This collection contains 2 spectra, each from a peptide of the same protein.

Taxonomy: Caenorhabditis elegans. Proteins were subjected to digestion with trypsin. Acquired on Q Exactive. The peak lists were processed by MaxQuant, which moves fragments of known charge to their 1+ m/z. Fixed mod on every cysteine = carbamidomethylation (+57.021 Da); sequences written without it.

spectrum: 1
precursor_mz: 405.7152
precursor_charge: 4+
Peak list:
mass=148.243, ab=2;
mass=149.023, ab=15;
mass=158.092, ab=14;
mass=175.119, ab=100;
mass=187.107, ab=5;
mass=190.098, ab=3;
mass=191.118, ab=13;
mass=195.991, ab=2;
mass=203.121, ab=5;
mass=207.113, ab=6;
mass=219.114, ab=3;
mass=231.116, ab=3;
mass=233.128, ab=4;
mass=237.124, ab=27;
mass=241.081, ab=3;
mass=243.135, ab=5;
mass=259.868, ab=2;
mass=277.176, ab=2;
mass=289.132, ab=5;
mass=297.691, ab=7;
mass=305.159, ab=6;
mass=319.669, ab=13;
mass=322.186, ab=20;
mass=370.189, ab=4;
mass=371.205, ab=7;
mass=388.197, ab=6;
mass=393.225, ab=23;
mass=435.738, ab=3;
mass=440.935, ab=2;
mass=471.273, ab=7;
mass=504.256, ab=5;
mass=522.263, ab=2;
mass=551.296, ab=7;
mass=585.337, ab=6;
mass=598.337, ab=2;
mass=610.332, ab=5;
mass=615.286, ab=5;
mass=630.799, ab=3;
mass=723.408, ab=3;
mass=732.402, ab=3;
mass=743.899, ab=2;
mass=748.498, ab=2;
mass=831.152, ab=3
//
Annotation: 175.119 y1 +R | 322.186 y2 +F | 393.225 y3 +A | 522.263 y4 +E | 371.205 b3 +RVD | 435.738 b7++ | 158.092 y1-NH3 | 305.159 y2-NH3 | 504.256 y4-H2O | 297.691 b5-H2O++ | 723.408 b6-H2O | 191.118 internal-AF-CO | 219.114 internal-AF | 243.135 internal-LE
Peptide call: RVDKLEEVEEAFR
How sure: firm

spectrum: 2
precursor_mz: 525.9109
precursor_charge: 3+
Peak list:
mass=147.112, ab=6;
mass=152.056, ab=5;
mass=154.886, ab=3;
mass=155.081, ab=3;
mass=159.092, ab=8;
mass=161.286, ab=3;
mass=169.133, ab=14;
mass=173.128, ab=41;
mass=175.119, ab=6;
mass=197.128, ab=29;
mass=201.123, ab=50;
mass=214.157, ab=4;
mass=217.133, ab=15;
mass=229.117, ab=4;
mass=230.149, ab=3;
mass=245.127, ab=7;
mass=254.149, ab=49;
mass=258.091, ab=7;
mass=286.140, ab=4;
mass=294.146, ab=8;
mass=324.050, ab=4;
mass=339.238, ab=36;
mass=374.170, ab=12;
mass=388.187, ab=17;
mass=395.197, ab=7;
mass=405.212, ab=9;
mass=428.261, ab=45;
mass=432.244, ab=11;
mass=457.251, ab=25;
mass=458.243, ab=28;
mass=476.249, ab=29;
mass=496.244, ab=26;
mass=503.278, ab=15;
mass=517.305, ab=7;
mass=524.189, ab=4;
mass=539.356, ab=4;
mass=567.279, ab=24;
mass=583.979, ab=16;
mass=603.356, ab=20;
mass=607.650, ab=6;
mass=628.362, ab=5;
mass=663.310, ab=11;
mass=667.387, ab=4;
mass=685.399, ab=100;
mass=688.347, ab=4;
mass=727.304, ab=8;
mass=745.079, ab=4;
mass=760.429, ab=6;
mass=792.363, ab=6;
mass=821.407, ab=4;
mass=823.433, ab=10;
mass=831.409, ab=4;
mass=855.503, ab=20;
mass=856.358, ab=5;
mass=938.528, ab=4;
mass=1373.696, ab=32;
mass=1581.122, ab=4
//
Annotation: 147.112 y1 +K | 294.146 y2 +M[Oxidation] | 395.197 y3 +T | 496.244 y4 +T | 567.279 y5 +A | 727.304 y6 +C | 856.358 y7 +E | 405.212 b3 +QLY | 476.249 b4 +A | 230.149 y2-CH4SO | 432.244 y4-CH4SO | 503.278 y5-CH4SO | 663.310 y6-CH4SO | 388.187 b3-NH3 | 458.243 b4-H2O | 831.409 b7-H2O | 214.157 a2 | 374.170 internal-PFE
Peptide call: QLYAPFECATTM[Oxidation]K
How sure: firm

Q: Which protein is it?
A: Pyruvate carboxylase 1 (pyc-1, O17732).

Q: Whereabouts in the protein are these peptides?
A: RVDKLEEVEEAFR (201-213), QLYAPFECATTMK (839-851).

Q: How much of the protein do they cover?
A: The protein has 1175 residues and they cover 26 of them (2%).